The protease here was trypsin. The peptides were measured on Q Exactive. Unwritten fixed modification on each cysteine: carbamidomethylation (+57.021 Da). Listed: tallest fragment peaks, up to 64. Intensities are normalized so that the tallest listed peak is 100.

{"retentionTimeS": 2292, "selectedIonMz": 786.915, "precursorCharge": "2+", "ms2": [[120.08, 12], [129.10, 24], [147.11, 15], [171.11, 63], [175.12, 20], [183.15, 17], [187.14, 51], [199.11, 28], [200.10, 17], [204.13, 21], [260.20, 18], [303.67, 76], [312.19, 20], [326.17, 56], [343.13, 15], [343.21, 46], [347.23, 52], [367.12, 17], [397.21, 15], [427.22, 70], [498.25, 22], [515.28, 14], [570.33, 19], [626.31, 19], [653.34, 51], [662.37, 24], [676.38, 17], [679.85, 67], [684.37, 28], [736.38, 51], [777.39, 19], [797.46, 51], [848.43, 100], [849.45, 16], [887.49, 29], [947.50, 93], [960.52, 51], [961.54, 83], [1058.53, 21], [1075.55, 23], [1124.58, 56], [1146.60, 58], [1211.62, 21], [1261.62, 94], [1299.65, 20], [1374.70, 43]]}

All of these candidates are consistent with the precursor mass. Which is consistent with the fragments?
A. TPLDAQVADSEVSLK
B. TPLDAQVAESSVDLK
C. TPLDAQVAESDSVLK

A; TPLDAQVADSEVSLK. Number of matched b and y ions: 17 for A, 15 for B and 15 for C.

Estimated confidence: 99%
Peak identities: y1-H2O+ 129.10, y1+ 147.11, a2+ 171.11, b2+ 199.11, internal-AQ 200.10, y2+ 260.20, b3+ 312.19, y3+ 347.23, internal-PLDA 397.21, b4+ 427.22, b5+ 498.25, b6+ 626.31, y6+ 662.37, y14++ 736.38, y7+ 777.39, y8+ 848.43, y9+ 947.50, y10-NH3+ 1058.53, y10+ 1075.55, y11+ 1146.60, y12+ 1261.62, y13+ 1374.70
Probably mixed in: DGTSSYYINNLPAR, 2+, precursor 785.88. Ions: y1+ 175.12, y3+ 343.21, y5+ 570.33, y6+ 684.37, y7+ 797.46, y8+ 960.52